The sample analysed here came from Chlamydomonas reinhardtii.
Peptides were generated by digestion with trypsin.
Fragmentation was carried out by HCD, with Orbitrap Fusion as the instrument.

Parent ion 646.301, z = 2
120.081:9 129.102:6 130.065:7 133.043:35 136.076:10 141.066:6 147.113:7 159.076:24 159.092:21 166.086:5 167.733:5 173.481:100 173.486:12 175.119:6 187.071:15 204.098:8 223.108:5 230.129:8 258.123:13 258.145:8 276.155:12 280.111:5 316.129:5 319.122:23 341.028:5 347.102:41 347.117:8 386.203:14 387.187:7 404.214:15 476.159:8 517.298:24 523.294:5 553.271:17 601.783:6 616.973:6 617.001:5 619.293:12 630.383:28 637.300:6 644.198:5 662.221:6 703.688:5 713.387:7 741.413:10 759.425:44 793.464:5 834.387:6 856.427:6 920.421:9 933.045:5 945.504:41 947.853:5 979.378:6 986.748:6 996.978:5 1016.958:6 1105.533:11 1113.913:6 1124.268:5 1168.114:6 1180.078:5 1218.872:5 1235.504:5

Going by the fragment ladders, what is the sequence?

The precursor ion at m/z 646.301 carries charge 2+, so its neutral mass is 1290.587 Da.

We read the y series from the C-terminus, starting from water plus a proton (19.018):
y1 147.113: +128.095 = K
y2 276.155: +129.042 = E
y3 404.214: +128.059 = Q
y4 517.298: +113.084 = L/I
y5 630.383: +113.085 = L/I
y6 759.425: +129.042 = E
y7 945.504: +186.079 = W
y8 1105.533: +160.029 = C(+57.02)
Remainder from the last y ion to MH+: 186.06 = a gap that may be W, or A + D, or E + G (this step gives no order)

b ladder from the N-terminus, baseline proton = 1.007:
b 187.071: +186.064 = a gap that may be W, or A + D, or E + G (this step gives no order)
b 347.102: +160.031 = C(+57.02)
b 662.221: +315.119 = a gap that may be E + W (this step gives no order)

Sequence with mass gaps: [186.064 Da]C(+57.02)WELLQEK. Mass does not tell L from I, so L stands for either.

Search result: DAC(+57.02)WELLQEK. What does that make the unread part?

The gap of 186.064 is DA, calculated 186.064.
Whole peptide: calculated 1290.591 Da, measured 1290.587.

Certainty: 0.99
Identified fragments:
mz,ion
129.102,y1-H2O
133.043,imm. C(cam)
147.113,y1
159.076,a2
159.092,imm. W
187.071,b2
258.145,y2-H2O
276.155,y2
316.129,int(WE)
319.122,int(C(+57.02)W-CO)
347.102,b3
347.117,int(C(+57.02)W)
386.203,y3-H2O
387.187,y3-NH3
404.214,y3
476.159,int(C(+57.02)WE)
517.298,y4
553.271,y8²⁺
630.383,y5
637.300,prec-H2O²⁺
662.221,b5
741.413,y6-H2O
759.425,y6
945.504,y7
1105.533,y8